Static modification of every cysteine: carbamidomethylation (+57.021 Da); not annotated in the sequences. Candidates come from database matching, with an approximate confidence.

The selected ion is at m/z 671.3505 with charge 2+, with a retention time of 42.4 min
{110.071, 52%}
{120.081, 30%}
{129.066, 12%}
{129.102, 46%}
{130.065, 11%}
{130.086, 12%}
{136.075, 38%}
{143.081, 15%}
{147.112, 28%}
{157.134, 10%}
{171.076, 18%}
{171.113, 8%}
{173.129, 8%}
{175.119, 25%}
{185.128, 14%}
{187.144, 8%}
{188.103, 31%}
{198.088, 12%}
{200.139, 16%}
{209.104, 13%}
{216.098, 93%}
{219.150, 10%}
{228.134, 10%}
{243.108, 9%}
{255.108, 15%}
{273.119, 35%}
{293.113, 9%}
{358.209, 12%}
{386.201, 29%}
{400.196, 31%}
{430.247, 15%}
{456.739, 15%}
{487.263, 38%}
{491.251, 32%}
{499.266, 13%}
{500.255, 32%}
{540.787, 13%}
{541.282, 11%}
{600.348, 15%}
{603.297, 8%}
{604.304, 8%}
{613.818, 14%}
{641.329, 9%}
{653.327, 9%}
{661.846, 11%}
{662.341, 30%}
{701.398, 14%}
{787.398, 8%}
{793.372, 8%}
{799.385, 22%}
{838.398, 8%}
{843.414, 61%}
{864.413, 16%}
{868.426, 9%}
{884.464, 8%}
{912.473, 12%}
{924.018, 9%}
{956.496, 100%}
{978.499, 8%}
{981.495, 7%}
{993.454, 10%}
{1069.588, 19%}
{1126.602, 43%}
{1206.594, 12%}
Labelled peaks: 175.119 y1+ | 430.247 y4+ | 487.263 y5+ | 600.348 y6+ | 843.414 y8+ | 956.496 y9+ | 1069.588 y10+ | 1126.602 y11+ | 216.098 b2+ | 273.119 b3+ | 386.201 b4+ | 912.473 b9+ | 198.088 b2-H2O+ | 255.108 b3-H2O+ | 188.103 a2+ | 358.209 a4+ | 884.464 a9+ | 662.341 prec-H2O++ | 171.113 int. GI
Peptide candidates:
1. NTGIICT(-h2o)IGPASR (confidence 90%)
PTMs: dehydration on T7; Chemical formula: C56H96N18O18S; Calculated monoisotopic mass: 1340.6871 Da; Error: -0.5 ppm; Explained intensity: 46%; Precursor neutral mass: 1340.686 Da; Residues whose order the peaks leave open: N1-T2, C6-T7, P10-S12

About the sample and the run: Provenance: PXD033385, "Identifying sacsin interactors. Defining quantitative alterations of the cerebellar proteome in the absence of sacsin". Species in the dataset: Homo sapiens and Mus musculus. Experimental condition: strain: C57BL/6; material: cerebellum; genotype: wild type; extract: whole tissue lysate (8 M urea); method: Orbitrap Exploris 480. Proteolysis was carried out with trypsin. MS/MS fragmentation: HCD.